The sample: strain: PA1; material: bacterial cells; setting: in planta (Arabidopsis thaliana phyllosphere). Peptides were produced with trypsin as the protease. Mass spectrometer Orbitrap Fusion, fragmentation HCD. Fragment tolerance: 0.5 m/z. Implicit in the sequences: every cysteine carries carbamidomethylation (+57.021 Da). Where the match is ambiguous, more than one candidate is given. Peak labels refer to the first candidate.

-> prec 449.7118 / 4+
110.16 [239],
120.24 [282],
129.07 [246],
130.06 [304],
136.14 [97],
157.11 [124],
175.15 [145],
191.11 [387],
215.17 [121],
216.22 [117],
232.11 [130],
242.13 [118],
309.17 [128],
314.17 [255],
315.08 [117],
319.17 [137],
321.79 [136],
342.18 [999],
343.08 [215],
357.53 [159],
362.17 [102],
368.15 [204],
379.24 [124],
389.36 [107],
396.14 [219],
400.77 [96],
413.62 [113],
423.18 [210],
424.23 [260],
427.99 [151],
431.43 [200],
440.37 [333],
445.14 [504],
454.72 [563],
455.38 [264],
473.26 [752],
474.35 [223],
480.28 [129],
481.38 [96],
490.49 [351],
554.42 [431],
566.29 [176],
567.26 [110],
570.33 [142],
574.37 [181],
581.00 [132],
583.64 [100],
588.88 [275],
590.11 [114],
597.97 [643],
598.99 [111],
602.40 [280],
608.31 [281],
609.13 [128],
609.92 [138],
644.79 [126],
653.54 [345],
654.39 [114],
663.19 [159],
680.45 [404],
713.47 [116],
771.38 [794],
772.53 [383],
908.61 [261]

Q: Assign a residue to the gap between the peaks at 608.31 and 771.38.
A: They sit 163.07 apart, and that matches tyrosine (Y) (residue mass 163.06).

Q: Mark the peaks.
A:
* 175.15 = y1 +R
* 232.11 = y2 +G
* 379.24 = y3 +F
* 480.28 = y4 +T
* 608.31 = y5 +Q
* 771.38 = y6 +Y
* 454.72 = y7++ +H
* 490.49 = y8++ +A
* 554.42 = y10++ +GA
* 597.97 = y11++ +S
* 342.18 = b3 +RGQ
* 473.26 = b4 +M
* 602.40 = b5 +E
* 157.11 = y1-H2O
* 215.17 = y2-NH3
* 362.17 = y3-NH3
* 129.07 = a1
* 314.17 = a3
* 110.16 = imm H
* 120.24 = imm F
* 136.14 = imm Y
* 474.35 = b4 13C
* 609.13 = y5 13C
* 772.53 = y6 13C

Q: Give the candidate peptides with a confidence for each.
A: RGQMESGAAHYQTFGR (99%)

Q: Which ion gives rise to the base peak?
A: The annotation at m/z 342.18 is b3, which stands for the first 3 residues (RGQ), charge 1+.

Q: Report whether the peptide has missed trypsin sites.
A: Count: 1. Location: after R1.

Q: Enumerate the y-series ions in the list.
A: y1, y2, y3, y4, y5, y6, y7, y8, y10 and y11.